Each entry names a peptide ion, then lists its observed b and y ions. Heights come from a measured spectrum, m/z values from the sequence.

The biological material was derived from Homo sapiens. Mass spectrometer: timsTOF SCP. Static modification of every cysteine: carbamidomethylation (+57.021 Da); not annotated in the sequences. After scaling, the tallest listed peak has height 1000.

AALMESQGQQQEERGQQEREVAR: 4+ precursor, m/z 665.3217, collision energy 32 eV
256.17 : 352 b3;
315.69 : 1000 y5^2;
387.21 : 905 b4;
474.27 : 362 y4;
603.28 : 924 b6;
630.37 : 552 y5